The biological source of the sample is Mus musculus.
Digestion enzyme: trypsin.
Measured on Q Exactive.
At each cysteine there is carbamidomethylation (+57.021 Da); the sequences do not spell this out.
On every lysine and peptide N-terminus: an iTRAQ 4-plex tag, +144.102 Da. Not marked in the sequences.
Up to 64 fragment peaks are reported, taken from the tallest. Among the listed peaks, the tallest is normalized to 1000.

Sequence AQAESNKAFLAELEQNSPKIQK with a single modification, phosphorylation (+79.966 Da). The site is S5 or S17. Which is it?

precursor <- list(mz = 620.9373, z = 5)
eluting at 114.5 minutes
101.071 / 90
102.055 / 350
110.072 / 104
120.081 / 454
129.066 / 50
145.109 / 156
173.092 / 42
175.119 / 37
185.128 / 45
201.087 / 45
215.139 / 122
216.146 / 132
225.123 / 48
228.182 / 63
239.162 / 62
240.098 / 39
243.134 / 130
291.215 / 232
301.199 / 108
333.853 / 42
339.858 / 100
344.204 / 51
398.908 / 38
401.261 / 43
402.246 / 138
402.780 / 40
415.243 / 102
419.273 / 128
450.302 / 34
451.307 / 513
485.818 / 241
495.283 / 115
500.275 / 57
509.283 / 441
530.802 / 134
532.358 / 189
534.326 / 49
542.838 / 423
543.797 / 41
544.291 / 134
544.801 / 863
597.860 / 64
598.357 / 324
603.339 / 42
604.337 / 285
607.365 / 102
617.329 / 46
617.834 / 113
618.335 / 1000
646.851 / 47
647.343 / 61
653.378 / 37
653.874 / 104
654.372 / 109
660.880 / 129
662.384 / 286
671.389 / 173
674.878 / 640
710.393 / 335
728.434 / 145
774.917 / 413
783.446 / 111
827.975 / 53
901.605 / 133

ion(s): b8++ at 544.801, b9++ at 618.335 and b10++ at 674.878 | fits: S17 | does not fit: S5. The modification is placed on S17, which gives AQAESNKAFLAELEQNS(+79.97)PKIQK.

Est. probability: 0.99
Peaks accounted for: y1 291.22 | y2 419.27 | y3 532.36 | y4++ 402.78 | y5 901.61 | y5++ 451.31 | b1 216.15 | b2 344.20 | b3 415.24 | b4 544.29 | b7++ 509.28 | b8++ 544.80 | b9++ 618.34 | b10++ 674.88 | b11++ 710.39 | b12++ 774.92 | y2-H2O 401.26 | y2-NH3 402.25 | y6-H3PO4++ 485.82 | y7-H3PO4++ 542.84 | y8-H2O++ 646.85 | y8-NH3++ 647.34 | y9-H3PO4++ 671.39 | y12-H3PO4++ 827.98 | b7-H2O++ 500.28 | precursor-H2O^5 617.33 | int. AE-CO 173.09 | int. LA 185.13 | int. AE 201.09 | int. EL-CO 215.14 | int. EL-H2O 225.12 | int. EL 243.13 | immonium Q 101.07 | immonium E 102.06 | immonium F 120.08 | intact tag 145.11